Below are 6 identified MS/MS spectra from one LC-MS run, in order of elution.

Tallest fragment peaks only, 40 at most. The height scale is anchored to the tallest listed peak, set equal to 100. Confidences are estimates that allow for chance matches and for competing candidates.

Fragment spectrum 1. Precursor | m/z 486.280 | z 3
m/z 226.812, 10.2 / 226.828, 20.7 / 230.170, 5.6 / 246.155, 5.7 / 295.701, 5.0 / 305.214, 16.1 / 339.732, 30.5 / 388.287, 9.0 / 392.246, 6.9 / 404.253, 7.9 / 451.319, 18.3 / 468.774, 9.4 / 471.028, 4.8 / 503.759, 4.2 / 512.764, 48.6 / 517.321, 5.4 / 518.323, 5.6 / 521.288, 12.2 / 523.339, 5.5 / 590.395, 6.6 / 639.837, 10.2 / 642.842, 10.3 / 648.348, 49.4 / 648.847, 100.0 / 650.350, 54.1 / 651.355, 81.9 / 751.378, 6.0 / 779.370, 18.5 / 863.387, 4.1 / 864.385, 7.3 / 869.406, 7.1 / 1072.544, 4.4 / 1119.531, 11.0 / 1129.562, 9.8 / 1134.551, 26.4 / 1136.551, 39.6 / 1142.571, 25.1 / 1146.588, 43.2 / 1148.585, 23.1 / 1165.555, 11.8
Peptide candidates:
* (tmtpro)-SEEEARK(tmtpro) (very strong, 99%)
Assignments: 295.701 = y2-NH3(2+), 305.214 = intact tag, 339.732 = y3(2+), 392.246 = b1, 404.253 = y4(2+), 451.319 = y1, 468.774 = y5(2+), 503.759 = b6(2+), 521.288 = b2, 590.395 = y2-NH3, 751.378 = a4, 779.370 = b4

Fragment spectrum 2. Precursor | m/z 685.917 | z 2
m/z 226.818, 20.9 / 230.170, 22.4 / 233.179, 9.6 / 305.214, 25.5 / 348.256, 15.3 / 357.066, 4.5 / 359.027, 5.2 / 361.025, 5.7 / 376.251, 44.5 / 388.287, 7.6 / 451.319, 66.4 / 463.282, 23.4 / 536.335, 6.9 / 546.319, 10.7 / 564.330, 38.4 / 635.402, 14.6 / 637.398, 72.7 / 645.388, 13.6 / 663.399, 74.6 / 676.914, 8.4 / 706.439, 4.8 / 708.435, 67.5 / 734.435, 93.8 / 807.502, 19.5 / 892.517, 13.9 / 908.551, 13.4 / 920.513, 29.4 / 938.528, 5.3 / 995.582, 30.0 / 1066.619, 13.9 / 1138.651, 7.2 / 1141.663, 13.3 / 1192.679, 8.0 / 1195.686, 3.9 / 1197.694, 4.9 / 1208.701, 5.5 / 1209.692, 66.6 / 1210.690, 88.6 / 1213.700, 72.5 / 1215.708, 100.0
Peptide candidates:
* (tmtpro)-ASTVAWK(tmtpro) (very strong, 99%)
Assignments: 305.214 = intact tag, 348.256 = a1, 376.251 = b1, 451.319 = y1, 463.282 = b2, 536.335 = a3, 546.319 = b3-H2O, 564.330 = b3, 635.402 = a4, 637.398 = y2, 645.388 = b4-H2O, 663.399 = b4, 676.914 = precursor-H2O(2+), 706.439 = a5, 708.435 = y3, 734.435 = b5, 807.502 = y4, 892.517 = a6, 908.551 = y5, 920.513 = b6, 995.582 = y6

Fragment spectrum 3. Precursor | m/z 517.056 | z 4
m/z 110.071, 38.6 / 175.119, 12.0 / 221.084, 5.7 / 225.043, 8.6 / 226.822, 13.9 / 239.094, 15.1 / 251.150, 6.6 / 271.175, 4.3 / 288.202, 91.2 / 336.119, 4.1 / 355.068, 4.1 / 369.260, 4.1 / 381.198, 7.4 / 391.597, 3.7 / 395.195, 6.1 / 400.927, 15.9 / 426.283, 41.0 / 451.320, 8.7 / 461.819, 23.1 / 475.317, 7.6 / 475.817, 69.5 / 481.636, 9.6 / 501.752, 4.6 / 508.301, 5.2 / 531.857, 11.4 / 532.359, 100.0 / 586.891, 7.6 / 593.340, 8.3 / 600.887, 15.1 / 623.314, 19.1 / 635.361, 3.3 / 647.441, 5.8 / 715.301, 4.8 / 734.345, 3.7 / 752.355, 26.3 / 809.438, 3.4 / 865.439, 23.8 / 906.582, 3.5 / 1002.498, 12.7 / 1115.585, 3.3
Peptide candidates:
* (tmtpro)-K(tmtpro)NVLHLEYGDIR (very strong, 99%)
Assignments: 110.071 = imm(H), 175.119 = y1, 251.150 = int(LH), 271.175 = y2-NH3, 288.202 = y2, 336.119 = int(YGD), 369.260 = b1(2+), 400.927 = b5(3+), 426.283 = b2(2+), 475.817 = b3(2+), 481.636 = b7(3+), 501.752 = y8(2+), 532.359 = b4(2+), 593.340 = b10(3+), 600.887 = b5(2+), 623.314 = y5, 734.345 = y6-H2O, 752.355 = y6, 865.439 = y7, 1002.498 = y8, 1115.585 = y9

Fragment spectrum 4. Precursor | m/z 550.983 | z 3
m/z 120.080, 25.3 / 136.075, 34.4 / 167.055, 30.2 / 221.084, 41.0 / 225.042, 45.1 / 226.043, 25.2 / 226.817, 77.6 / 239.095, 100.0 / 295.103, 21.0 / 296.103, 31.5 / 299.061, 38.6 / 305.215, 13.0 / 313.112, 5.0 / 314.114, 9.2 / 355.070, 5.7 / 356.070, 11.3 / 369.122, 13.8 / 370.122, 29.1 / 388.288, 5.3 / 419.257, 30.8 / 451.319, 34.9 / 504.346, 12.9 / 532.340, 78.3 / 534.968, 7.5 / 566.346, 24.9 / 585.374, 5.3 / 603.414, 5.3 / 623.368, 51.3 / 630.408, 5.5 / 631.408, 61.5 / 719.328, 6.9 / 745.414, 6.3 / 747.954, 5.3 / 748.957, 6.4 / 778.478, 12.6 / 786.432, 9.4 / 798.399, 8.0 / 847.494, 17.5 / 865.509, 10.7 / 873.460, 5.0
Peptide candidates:
* (tmtpro)-NLVFSYGDK(tmtpro) (very strong, 99%)
Assignments: 120.080 = imm(F), 136.075 = imm(Y), 305.215 = intact tag, 419.257 = b1, 451.319 = y1, 504.346 = a2, 532.340 = b2, 566.346 = y2, 603.414 = a3, 623.368 = y3, 631.408 = b3, 778.478 = b4, 786.432 = y4, 847.494 = b5-H2O, 865.509 = b5, 873.460 = y5

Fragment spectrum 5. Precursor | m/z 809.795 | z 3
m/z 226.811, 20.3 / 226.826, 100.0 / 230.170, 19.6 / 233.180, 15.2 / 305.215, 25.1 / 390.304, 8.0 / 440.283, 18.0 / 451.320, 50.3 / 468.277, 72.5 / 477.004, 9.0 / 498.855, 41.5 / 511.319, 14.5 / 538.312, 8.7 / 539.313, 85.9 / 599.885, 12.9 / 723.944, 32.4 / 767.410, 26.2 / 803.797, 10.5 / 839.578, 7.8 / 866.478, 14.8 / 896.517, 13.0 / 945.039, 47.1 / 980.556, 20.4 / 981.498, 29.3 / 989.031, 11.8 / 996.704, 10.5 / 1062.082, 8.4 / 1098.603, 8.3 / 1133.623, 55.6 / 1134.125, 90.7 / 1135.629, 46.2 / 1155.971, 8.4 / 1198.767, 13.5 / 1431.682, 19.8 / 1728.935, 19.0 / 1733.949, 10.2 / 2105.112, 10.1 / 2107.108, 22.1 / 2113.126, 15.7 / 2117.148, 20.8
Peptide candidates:
* (tmtpro)-YAPMVDTFSDLK(tmtpro)K(tmtpro) (very strong, 99%)
Assignments: 305.215 = intact tag, 440.283 = a1, 451.320 = y1, 468.277 = b1, 498.855 = y3(2+), 511.319 = a2, 539.313 = b2, 599.885 = y5(2+), 723.944 = y7(2+), 767.410 = b4, 803.797 = precursor-H2O(3+), 866.478 = b5, 896.517 = y10(2+), 945.039 = y11(2+), 980.556 = y12(2+), 981.498 = b6, 989.031 = b12(2+), 996.704 = y3, 1198.767 = y5, 1431.682 = b10

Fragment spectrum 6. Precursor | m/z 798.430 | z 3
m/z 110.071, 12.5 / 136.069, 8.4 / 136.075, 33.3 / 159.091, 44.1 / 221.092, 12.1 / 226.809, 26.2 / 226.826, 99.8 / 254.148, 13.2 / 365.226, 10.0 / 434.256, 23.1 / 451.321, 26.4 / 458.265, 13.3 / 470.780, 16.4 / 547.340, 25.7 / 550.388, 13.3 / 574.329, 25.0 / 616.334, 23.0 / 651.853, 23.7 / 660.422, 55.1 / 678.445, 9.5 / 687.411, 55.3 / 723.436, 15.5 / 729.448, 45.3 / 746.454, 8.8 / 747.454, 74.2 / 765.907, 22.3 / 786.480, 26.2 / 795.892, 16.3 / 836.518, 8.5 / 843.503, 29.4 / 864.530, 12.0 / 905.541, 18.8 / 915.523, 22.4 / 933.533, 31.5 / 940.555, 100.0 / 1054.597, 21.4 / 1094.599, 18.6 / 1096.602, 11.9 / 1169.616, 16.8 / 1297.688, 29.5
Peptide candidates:
* (tmtpro)-EILSWYGADNPGVLTNLAR (very strong, 99%)
Assignments: 136.075 = imm(Y), 159.091 = imm(W), 221.092 = int(YG), 254.148 = int(PGV), 434.256 = b1, 470.780 = y9(2+), 547.340 = b2, 574.329 = y5, 660.422 = b3, 687.411 = y6, 729.448 = b4-H2O, 747.454 = b4, 786.480 = y7, 843.503 = y8, 905.541 = a5, 915.523 = b5-H2O, 933.533 = b5, 940.555 = y9, 1054.597 = y10, 1096.602 = b6, 1169.616 = y11, 1297.688 = y13
Probable co-eluting peptide: (tmtpro)-FASLIEEHALDWQVK(tmtpro)/3 at m/z 798.78, with 451.321 = y1, 550.388 = y2, 678.445 = y3, 723.436 = b4, 836.518 = b5, 1094.599 = b7

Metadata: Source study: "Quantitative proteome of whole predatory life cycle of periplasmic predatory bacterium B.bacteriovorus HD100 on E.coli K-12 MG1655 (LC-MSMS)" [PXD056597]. Sample from Bdellovibrio bacteriovorus HD100. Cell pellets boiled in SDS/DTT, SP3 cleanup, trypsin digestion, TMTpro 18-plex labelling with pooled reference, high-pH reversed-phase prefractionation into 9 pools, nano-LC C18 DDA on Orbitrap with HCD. Conditions of this sample: strain: HD100 and K-12 MG1655; material: cell pellet; genotype: wild type; medium: Ca/HEPES buffer. Protease for the digest: trypsin. The instrument was Orbitrap Fusion Lumos.